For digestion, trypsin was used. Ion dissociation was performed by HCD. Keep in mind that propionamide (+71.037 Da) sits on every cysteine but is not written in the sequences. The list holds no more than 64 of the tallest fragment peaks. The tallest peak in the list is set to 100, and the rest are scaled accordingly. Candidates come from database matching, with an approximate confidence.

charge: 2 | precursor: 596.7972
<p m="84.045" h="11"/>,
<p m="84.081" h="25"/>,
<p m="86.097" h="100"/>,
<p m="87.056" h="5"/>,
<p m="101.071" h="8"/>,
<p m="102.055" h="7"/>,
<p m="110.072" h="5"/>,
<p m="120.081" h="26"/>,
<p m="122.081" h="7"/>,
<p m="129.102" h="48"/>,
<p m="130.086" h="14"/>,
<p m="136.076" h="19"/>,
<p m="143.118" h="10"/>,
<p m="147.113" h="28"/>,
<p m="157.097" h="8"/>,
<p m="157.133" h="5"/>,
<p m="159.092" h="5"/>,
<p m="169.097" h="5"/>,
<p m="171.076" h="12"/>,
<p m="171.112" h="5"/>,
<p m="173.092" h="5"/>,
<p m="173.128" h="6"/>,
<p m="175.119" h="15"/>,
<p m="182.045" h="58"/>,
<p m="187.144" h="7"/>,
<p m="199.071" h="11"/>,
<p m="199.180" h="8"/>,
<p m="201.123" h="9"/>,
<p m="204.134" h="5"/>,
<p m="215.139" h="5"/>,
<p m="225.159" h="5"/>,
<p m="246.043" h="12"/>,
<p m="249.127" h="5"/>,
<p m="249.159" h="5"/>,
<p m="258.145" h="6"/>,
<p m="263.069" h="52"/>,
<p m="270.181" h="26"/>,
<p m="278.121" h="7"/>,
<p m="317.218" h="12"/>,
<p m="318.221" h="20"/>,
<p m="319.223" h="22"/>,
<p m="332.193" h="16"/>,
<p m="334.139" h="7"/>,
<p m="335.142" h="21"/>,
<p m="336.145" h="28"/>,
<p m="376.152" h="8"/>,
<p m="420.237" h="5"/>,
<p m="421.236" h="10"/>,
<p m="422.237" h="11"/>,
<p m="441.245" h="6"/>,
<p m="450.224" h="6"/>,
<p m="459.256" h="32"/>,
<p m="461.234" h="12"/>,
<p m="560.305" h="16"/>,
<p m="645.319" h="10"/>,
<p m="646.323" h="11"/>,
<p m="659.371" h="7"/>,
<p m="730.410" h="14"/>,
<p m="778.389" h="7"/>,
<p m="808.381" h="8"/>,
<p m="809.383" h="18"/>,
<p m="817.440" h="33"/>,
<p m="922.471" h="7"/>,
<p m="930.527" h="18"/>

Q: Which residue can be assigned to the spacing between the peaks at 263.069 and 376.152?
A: The residue matching the gap of 113.083 is leucine or isoleucine (L/I), residue mass 113.084.

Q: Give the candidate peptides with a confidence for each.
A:
  DM(ox)LSAVVEGQK [0.99]

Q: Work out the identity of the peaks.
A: imm. E-H2O (84.045); imm. K-NH3 (84.081); imm. L/I (86.097); imm. Q (101.071); imm. E (102.055); y(1)-H2O (129.102); y(1)-NH3 (130.086); y(1) (147.113); b(2)-CH4SO (199.071); y(2)-NH3 (258.145); b(2) (263.069); internal AVV (270.181); y(3) (332.193); b(3) (376.152); y(4) (461.234); y(5) (560.305); y(6) (659.371); y(7) (730.410); y(8) (817.440); y(9) (930.527)

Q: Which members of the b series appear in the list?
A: b2 and b3.